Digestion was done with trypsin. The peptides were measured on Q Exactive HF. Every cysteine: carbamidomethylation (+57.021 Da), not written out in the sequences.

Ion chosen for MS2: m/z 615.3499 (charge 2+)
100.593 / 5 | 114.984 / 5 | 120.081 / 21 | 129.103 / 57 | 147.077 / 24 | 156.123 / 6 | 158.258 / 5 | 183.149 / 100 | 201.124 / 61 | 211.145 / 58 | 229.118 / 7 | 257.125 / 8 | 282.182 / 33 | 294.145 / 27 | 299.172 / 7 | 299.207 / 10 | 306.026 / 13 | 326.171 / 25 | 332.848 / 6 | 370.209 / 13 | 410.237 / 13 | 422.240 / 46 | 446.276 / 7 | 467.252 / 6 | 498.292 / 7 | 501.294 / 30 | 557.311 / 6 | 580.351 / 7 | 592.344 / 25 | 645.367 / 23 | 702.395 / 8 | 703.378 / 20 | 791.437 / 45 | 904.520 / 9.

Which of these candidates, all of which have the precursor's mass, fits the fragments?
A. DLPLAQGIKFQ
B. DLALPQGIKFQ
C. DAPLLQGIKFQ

Answer: A
Compare the matched b and y ions: 9 for A, 6 for B and 4 for C.

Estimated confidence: very high
Peak assignments: 120.081 [immonium F]; 147.077 [y1]; 183.149 [int. LP-28]; 201.124 [a2]; 211.145 [int. LP]; 229.118 [b2]; 257.125 [int. AQG]; 282.182 [int. PLA]; 294.145 [y2]; 299.172 [int. QGI]; 299.207 [int. GIK]; 326.171 [b3]; 370.209 [int. LAQG]; 410.237 [int. PLAQ]; 422.240 [y3]; 446.276 [int. GIKF]; 501.294 [y9^2]; 592.344 [y5]; 703.378 [y6-17]; 791.437 [y7]; 904.520 [y8]